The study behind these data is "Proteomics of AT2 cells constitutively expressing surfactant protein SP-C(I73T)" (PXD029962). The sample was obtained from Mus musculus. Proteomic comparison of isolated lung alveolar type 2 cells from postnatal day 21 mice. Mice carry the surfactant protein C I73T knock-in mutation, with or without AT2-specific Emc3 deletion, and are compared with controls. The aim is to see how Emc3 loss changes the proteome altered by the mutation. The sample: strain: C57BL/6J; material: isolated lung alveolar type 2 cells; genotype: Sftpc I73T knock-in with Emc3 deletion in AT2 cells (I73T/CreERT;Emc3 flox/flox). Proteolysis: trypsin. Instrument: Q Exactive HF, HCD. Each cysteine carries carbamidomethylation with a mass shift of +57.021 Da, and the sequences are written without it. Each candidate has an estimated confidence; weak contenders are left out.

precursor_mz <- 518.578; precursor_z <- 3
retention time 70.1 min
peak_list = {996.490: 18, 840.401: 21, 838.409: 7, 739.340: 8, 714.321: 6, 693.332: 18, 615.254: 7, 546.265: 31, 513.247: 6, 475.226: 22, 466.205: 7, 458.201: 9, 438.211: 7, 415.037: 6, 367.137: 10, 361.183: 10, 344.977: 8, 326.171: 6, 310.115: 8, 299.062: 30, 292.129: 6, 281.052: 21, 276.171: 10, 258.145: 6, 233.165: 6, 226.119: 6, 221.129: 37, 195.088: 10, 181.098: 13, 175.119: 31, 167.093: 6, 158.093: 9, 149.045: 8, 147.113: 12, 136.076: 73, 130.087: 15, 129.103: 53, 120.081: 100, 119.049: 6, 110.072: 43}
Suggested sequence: TFDGHGVFFANGER, probability 0.99
PTMs: none
Chemical formula: C70H96N20O21
Share of listed intensity explained: 57%
Bond coverage: 8 of 13
Residues whose order the peaks leave open: T1-H5, G12-E13
Labelled peaks: 120.081 = immonium F, 110.072 = immonium H, 221.129 = a2, 175.119 = y1, 546.265 = y5, 475.226 = y4, 840.401 = y7, 996.490 = y9, 693.332 = y6, 181.098 = y3^2, 361.183 = y3, 367.137 = internal DGHG, 195.088 = internal GH, 158.093 = y1-NH3, 458.201 = y4-NH3, 310.115 = internal DGH, 615.254 = b6, 714.321 = b7, 167.093 = internal GH-CO